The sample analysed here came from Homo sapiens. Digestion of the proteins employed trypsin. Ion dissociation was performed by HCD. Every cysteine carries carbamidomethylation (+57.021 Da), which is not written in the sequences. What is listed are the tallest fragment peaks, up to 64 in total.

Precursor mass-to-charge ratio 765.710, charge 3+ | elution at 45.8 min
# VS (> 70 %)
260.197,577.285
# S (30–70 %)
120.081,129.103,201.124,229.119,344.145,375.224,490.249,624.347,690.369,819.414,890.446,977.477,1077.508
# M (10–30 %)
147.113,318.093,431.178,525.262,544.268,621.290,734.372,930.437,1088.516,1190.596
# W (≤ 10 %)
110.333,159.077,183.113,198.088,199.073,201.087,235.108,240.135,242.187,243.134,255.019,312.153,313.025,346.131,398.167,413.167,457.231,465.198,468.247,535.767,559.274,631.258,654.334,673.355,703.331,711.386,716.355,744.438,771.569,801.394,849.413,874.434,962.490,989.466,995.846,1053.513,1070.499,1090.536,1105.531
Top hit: VEDLKTEDFIQSAEISN[Deamidated]DLK
Estimated confidence: 0.90
PTMs: deamidation on N17 | Elemental formula: C99H159N23O39 | Calculated mass: 2294.1166 Da | Share of listed intensity explained: 76% | Protein match: Ataxin-1 (ATXN1, P54253) | Organism: Homo sapiens | Observed mass: 2294.108 Da
Fragment assignments: 577.285 is y5, 260.197 is y2, 375.224 is y3, 690.369 is y6, 977.477 is y9, 1077.508 is b9, 490.249 is y4, 201.124 is a2, 819.414 is y7, 129.103 is y1-H2O, 344.145 is b3, 890.446 is y8, 229.119 is b2, 120.081 is imm F, 1088.516 is y10-NH3, 318.093 is int SN[Deamidated]D, 147.113 is y1, 1190.596 is b10, 544.268 is y10-H2O^2, 930.437 is b8, 431.178 is int ISN[Deamidated]D, 801.394 is y7-H2O, 457.231 is b4, 159.077 is int SA, 559.274 is y5-H2O, 242.187 is y2-H2O, 201.087 is int AE, 243.134 is int EI, 1105.531 is y10